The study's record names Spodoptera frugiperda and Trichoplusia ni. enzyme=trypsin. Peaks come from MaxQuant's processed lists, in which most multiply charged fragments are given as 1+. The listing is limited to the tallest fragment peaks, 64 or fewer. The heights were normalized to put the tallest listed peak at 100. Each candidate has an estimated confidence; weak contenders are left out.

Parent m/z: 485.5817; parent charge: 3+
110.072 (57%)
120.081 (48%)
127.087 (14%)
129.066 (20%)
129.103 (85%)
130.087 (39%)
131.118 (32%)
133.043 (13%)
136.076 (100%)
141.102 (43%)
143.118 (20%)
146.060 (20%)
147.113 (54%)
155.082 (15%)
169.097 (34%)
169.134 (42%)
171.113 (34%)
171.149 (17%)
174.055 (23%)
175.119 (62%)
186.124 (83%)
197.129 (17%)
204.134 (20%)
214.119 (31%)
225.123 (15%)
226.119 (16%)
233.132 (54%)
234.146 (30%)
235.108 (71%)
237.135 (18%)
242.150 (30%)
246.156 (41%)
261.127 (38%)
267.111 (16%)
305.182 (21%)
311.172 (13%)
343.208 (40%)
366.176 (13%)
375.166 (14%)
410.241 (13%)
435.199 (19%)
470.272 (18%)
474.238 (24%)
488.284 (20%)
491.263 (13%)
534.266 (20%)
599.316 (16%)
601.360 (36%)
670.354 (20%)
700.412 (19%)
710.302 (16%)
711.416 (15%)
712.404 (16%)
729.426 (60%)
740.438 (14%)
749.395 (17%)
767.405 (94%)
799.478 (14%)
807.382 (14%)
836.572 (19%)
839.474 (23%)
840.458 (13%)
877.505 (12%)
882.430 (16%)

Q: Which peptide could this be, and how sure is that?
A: {"M[+15.9949]LNVVDPAEHVSK": "secure, 99%"}

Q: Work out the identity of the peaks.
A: 110.072 -> imm(H) | 129.103 -> y1-H2O | 130.087 -> y1-NH3 | 147.113 -> y1 | 197.129 -> b2-CH4SO | 233.132 -> a2 | 234.146 -> y2 | 261.127 -> b2 | 311.172 -> b3-CH4SO | 366.176 -> int EHV | 375.166 -> b3 | 410.241 -> b4-CH4SO | 435.199 -> int PAEH | 470.272 -> y4 | 474.238 -> b4 | 534.266 -> int PAEHV | 599.316 -> y5 | 670.354 -> y6 | 749.395 -> y7-H2O | 767.405 -> y7 | 882.430 -> y8

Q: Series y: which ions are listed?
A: y1, y2, y4, y5, y6, y7 and y8.

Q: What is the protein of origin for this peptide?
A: HEAT repeat-containing protein 1 (SFRICE_012029, A0A2H1VDL7, Spodoptera frugiperda), residues 1117 to 1129.

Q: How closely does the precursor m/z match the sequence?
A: Calculated m/z 485.5818 implies an error of -0.2 ppm.

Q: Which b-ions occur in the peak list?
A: b2, b3 and b4.